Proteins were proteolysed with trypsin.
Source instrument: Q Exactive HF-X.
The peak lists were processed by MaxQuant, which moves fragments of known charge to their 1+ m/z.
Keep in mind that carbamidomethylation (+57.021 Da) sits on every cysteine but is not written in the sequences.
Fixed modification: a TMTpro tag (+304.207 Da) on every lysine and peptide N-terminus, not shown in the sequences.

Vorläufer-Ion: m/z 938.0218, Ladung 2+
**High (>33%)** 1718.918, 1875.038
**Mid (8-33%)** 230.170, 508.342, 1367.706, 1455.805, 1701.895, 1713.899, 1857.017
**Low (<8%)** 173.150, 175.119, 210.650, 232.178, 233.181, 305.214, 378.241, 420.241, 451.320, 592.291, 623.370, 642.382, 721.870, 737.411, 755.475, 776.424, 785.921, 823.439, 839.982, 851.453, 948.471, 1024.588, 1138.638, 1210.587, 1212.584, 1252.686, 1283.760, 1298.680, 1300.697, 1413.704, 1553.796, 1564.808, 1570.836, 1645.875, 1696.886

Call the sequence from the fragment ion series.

The precursor is at m/z 938.0218, its charge is 2+, and its neutral mass is 1874.029 Da.

From a start of water plus a proton (19.018), the y ions read from the C-terminal end:
y1 451.320: +432.302 = K(+304.21)
y2 508.342: +57.022 = G
y3 623.370: +115.028 = D
y4 737.411: +114.041 = N
y5 851.453: +114.042 = N
y6 1283.760: +432.307 = K(+304.21)
y8 1455.805: +172.045 = a gap that could be D + G
Going from the last y ion to the whole peptide (MH+): 419.23 = D with the terminal +304.21

b-ion series, N-terminus onward, starting at 1.007 (a proton):
b1 420.241: +419.234 = D with the terminal +304.21
b3 592.291: +172.050 = a gap that could be D + G
b4 1024.588: +432.297 = K(+304.21)
b5 1138.638: +114.050 = N
b6 1252.686: +114.048 = N
b7 1367.706: +115.020 = D
From: last b ion; to: whole peptide (MH+ - H2O); difference: 489.32 = a gap that could be G + K(+304.21)

Result: D[172.050]KNNDGK, incomplete where a mass is shown.

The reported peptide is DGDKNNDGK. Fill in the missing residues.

172.050 = GD (calculated 172.048)
The peptide's calculated mass is 1874.032 Da.

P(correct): 0.99
Ion assignments: y(1) +K at 451.320, y(2) +G at 508.342, y(3) +D at 623.370, y(4) +N at 737.411, y(5) +N at 851.453, y(6) +K at 1283.760, y(6)^2 at 642.382, y(8) +GD at 1455.805, b(1) +D at 420.241, b(3) +GD at 592.291, b(4) +K at 1024.588, b(5) +N at 1138.638, b(6) +N at 1252.686, b(7) +D at 1367.706, p at 1875.038, internal DKNN at 776.424, intact tag at 305.214